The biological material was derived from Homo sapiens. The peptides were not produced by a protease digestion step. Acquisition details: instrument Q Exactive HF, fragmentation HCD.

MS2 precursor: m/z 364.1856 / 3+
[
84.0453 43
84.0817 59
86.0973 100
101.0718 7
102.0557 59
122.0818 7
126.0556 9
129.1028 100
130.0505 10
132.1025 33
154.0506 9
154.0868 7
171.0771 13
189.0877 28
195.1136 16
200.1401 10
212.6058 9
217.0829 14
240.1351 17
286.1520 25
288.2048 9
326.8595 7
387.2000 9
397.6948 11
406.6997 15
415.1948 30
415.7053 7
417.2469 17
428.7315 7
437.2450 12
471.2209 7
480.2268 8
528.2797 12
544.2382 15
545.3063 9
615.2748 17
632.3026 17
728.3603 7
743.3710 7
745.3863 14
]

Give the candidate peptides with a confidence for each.
1) REEEAKSEL [0.99]

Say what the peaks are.
84.0453 = Imm-E-H2O; 84.0817 = Imm-K-NH3; 86.0973 = Imm-L/I; 102.0557 = Imm-E; 132.1025 = y1; 286.1520 = b2; 387.2000 = a3; 406.6997 = b7-H2O^2; 415.1948 = b3; 415.7053 = b7^2; 471.2209 = b8-H2O^2; 480.2268 = b8^2; 544.2382 = b4; 615.2748 = b5; 743.3710 = b6

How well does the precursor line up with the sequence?
Theoretical m/z = 364.1840, thus error = +4.4 ppm.